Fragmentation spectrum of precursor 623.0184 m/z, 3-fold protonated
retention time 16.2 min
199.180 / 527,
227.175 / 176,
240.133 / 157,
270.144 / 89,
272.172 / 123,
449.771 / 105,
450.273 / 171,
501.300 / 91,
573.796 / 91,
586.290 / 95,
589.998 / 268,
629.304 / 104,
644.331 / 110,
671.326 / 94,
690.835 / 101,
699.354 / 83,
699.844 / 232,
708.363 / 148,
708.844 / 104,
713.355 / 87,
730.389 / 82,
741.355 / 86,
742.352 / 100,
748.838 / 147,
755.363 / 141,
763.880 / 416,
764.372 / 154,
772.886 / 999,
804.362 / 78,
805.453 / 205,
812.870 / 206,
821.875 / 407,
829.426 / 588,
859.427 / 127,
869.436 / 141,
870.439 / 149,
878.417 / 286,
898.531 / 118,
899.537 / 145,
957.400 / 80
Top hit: EKPAVLKDQQGQELKR, 0.60
Precursor neutral mass: 1866.033 Da
Matched peaks: y14(2+) at 805.453 | b2-H2O at 240.133

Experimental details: The origin of the sample is Mus musculus. Experimental condition: strain: C57; material: sensorimotor cortex homogenate; treatment: alpha-synuclein preformed fibrils; time: 3 months post-injection; extract: phosphopeptide enrichment (PolyMAC). Proteolysis was carried out with trypsin. Instrument: Orbitrap Fusion Lumos (fragmentation by HCD).